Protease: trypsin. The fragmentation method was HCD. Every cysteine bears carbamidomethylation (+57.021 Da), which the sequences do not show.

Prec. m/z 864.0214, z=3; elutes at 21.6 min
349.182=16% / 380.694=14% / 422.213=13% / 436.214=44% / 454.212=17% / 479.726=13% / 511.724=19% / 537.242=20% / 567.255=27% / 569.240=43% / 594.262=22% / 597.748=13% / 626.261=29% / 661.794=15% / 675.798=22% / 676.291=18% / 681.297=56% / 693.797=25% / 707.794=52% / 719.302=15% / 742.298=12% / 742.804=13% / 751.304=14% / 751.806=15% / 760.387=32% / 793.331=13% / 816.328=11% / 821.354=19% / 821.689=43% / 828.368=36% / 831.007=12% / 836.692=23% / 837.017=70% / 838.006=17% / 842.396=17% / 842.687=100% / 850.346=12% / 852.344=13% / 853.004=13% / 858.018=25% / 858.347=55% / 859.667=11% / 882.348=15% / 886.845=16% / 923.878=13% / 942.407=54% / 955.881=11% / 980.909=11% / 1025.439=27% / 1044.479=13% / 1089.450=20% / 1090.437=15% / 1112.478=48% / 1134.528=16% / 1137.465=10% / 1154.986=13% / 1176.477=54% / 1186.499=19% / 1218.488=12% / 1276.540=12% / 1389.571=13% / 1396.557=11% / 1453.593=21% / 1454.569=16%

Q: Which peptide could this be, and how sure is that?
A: GPPSR[Methyl]GGHM[Oxidation]DDGGYSM[Oxidation]NFNMSSSR
P(correct): 99%

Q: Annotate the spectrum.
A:
| m/z | ion |
|---|---|
| 349.182 | y3 |
| 380.694 | b8^2 |
| 436.214 | y4 |
| 454.212 | b9^2 |
| 511.724 | b10^2 |
| 567.255 | y5 |
| 569.240 | b11^2 |
| 597.748 | b12^2 |
| 626.261 | b13^2 |
| 681.297 | y6 |
| 707.794 | b14^2 |
| 742.298 | b15-H2O^2 |
| 742.804 | b15-NH3^2 |
| 751.304 | b15^2 |
| 751.806 | b15^2+i |
| 760.387 | b8 |
| 828.368 | y7 |
| 842.687 | prec-CH4SO^3 |
| 858.018 | prec-H2O^3 |
| 858.347 | prec-NH3^3 |
| 942.407 | y8 |
| 1025.439 | y9-CH4SO |
| 1089.450 | y9 |
| 1112.478 | y10-CH4SO |
| 1137.465 | b11 |
| 1176.477 | y10 |
| 1218.488 | y22^2 |
| 1396.557 | y12 |
| 1453.593 | y13 |

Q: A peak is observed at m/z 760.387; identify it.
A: m/z 760.387, ion b8, the first 8 residues (GPPSRGGH), charge 1+.

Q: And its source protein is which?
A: RNA-binding motif protein, X chromosome (RBMX, P38159), residues 121 to 144; the same sequence is also encoded elsewhere (other genes: 1).